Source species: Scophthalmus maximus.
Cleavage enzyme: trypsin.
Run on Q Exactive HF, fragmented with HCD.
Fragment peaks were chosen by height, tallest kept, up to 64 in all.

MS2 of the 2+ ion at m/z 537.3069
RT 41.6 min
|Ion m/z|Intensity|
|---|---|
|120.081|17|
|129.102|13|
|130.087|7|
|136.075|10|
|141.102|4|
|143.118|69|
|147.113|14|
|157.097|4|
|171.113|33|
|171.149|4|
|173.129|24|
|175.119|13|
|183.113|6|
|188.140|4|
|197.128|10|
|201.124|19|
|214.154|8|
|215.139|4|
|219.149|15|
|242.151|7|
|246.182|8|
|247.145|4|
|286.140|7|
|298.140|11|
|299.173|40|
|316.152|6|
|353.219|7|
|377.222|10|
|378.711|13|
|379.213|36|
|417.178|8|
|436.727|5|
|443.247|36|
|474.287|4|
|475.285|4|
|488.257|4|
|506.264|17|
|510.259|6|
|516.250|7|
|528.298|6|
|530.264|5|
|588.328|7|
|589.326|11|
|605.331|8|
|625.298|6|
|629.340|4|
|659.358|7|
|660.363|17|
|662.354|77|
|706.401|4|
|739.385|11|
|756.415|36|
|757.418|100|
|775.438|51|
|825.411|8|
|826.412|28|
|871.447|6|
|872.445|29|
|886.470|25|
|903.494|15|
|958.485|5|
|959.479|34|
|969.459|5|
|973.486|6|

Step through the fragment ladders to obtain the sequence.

From precursor m/z 537.3069 and charge 2+, the neutral mass comes to 1072.599 Da.

The y series goes from the C-terminus, and its starting value is water plus a proton (19.018):
y1 147.113: +128.095 = K
y2 246.182: +99.069 = V
y3 377.222: +131.040 = M
y4 506.264: +129.042 = E
y5 605.331: +99.067 = V
y6 662.354: +57.023 = G
y7 775.438: +113.084 = L/I
y8 903.494: +128.056 = Q
Delta mass, final y ion to intact peptide (MH+): 170.11 = perhaps A + V, or G + L/I (order unknown)

From the N-terminus, the b series, with one proton (1.007) as its origin:
b2 171.113: +170.106 = perhaps A + V, or G + L/I (order unknown)
b3 299.173: +128.060 = Q

From these steps alone: (170.106 Da)QLGVEMVK. Read L as L or I.

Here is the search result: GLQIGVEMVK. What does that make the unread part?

- GL: calculated 170.106, observed 170.106
Total: 1072.595 Da calculated, 1072.599 Da from the precursor.

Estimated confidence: almost certain
Annotated peaks: y1-H2O = 129.102 | y1-NH3 = 130.087 | a2 = 143.118 | y1 = 147.113 | int(GV) = 157.097 | b2 = 171.113 | int(LQ-CO) = 214.154 | int(LQ) = 242.151 | y2 = 246.182 | int(GVE) = 286.140 | b3 = 299.173 | y3 = 377.222 | y7-H2O(2+) = 379.213 | int(GVEM) = 417.178 | y8-H2O(2+) = 443.247 | y4-H2O = 488.257 | y4 = 506.264 | prec-H2O(2+) = 528.298 | y5 = 605.331 | y6 = 662.354 | y7 = 775.438 | y8-NH3 = 886.470 | y8 = 903.494
Probably mixed in: LSDPANWLR/2 at m/z 536.28, with y1 = 175.119 | b2 = 201.124 | b3 = 316.152 | y4 = 588.328 | y5 = 659.358 | y6 = 756.415 | y7 = 871.447